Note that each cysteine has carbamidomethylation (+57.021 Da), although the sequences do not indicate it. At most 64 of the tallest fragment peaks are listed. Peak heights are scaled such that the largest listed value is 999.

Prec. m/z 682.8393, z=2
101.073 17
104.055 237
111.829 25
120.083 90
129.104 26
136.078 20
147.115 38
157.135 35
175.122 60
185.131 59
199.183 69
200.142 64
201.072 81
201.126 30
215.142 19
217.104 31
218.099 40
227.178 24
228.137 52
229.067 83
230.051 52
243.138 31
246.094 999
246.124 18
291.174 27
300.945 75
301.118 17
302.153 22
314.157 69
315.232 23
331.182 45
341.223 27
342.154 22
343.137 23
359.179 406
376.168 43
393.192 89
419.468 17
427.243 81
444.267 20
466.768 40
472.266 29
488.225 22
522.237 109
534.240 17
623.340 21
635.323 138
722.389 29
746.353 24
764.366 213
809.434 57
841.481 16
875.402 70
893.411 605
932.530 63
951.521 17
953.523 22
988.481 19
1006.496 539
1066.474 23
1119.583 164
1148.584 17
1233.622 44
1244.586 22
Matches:
- MNIIEELEW(+31.99)R	fairly high
Modified residues: dioxidation on W9
Monoisotopic mass: 1363.6442 Da
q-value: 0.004
Measured neutral mass: 1363.664 Da
Residues whose order the peaks leave open: none
Peak annotations: 175.122 [y1]; 393.192 [y2]; 522.237 [y3]; 635.323 [y4]; 764.366 [y5]; 893.411 [y6]; 1006.496 [y7]; 1119.583 [y8]; 1233.622 [y9]; 246.094 [b2]; 359.179 [b3]; 472.266 [b4]; 376.168 [y2-NH3]; 746.353 [y5-H2O]; 875.402 [y6-H2O]; 988.481 [y7-H2O]; 229.067 [b2-NH3]; 342.154 [b3-NH3]; 218.099 [a2]; 331.182 [a3]; 444.267 [a4]; 199.183 [internal-II-CO]; 200.142 [internal-NI-CO]; 215.142 [internal-IE-CO]; 227.178 [internal-II]; 228.137 [internal-NI]; 243.138 [internal-IE]; 341.223 [internal-NII]; 104.055 [immonium M]

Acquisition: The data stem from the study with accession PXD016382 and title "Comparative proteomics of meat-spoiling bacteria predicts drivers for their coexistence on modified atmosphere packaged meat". The digesting enzyme was trypsin. The mass spectrometer used was Q Exactive HF-X, with HCD as the fragmentation method.